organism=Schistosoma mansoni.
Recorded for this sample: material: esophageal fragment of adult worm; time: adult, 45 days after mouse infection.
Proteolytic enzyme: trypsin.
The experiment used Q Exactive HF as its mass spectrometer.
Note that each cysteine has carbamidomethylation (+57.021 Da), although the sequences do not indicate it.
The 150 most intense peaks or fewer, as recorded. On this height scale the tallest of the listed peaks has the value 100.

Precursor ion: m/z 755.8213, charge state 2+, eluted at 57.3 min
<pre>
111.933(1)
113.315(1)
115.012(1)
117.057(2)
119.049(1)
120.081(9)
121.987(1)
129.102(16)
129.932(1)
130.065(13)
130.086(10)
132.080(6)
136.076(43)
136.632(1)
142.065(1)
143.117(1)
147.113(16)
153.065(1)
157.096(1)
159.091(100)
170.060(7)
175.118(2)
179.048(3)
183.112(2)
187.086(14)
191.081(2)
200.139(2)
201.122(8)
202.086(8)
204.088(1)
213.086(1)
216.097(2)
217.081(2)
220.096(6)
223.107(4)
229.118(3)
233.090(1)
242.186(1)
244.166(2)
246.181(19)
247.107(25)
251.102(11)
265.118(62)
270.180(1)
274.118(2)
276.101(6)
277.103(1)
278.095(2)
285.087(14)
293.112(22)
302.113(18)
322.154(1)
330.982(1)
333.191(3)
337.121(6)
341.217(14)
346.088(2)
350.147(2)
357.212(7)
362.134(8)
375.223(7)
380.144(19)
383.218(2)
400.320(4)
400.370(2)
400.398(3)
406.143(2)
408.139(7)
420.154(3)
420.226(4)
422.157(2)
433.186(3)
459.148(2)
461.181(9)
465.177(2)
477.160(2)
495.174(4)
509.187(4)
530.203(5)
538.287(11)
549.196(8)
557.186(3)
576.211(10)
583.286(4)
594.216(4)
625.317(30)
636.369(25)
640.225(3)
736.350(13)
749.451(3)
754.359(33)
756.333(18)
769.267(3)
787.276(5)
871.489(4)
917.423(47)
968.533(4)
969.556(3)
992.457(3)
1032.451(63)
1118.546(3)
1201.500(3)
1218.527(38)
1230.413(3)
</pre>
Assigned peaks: y1 = 147.11, y2 = 246.18, y3 = 375.22, y4 = 538.29, y5 = 625.32, y7 = 917.42, y8 = 1032.45, y9 = 1218.53, b2 = 293.11, b4 = 594.22, y1-H2O = 129.10, y1-NH3 = 130.09, y3-H2O = 357.21, y6-H2O = 736.35, y9-NH3 = 1201.50, b3-H2O = 461.18, b4-H2O = 576.21, a2 = 265.12, EV-CO internal = 201.12, ES internal = 217.08, SY-CO internal = 223.11, EV internal = 229.12, SY-H2O internal = 233.09, SY internal = 251.10, WD-CO internal = 274.12, WD internal = 302.11, YW-CO internal = 322.15, YW internal = 350.15, YES-H2O internal = 362.13, YES internal = 380.14, DYE internal = 408.14, YWD internal = 465.18, DYES internal = 495.17, ESYE internal = 509.19, imm. Y = 136.08, imm. W = 159.09
Peptide call: EYWDYESYEVK
Match confidence: 99%
Modifications: none
Chemical formula: C71H91N13O24
Calculated mass: 1509.6300 Da
Precursor mass error: -1.3 ppm
Share of listed intensity explained: 66%
Protein match: non-specific serine/threonine protein kinase (G4VR11)
Residues: 20-30
Species: Schistosoma mansoni
Order not fixed by the main ion series: E1-Y2, Y5-E6